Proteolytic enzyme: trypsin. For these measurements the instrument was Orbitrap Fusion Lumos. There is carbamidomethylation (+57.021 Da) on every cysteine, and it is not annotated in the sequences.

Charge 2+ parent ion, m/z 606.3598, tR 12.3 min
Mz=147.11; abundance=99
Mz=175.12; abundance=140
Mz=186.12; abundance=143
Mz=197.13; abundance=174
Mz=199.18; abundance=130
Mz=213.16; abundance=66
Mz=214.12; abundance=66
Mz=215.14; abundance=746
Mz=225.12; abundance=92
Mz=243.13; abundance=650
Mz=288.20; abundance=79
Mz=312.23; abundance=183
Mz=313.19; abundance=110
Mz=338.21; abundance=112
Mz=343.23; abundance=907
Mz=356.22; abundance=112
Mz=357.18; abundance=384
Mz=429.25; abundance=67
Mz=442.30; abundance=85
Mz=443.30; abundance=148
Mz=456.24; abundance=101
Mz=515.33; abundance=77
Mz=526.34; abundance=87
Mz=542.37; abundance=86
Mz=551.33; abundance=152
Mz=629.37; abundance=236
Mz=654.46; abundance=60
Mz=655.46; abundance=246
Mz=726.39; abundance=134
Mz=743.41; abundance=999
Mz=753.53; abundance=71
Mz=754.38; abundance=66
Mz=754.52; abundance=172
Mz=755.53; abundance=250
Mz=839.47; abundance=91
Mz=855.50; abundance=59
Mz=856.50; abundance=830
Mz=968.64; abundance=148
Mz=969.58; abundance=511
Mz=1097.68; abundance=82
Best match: ELLLNNNLLR
Assignment confidence: near certain, 99%
Other contenders: none found
Formula: C53H94N16O16 | Precursor error: +1.4 ppm | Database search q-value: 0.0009 | Neutral mass: 1210.705 Da | Order not shown by the fragments: E1-L2, N7-L8
Ion assignments:
175.12 → y1
215.14 → a2
225.12 → b2-H2O
243.13 → b2
288.20 → y2
338.21 → b3-H2O
356.22 → b3
515.33 → y4
629.37 → y5
726.39 → y6-NH3
743.41 → y6
839.47 → y7-NH3
856.50 → y7
969.58 → y8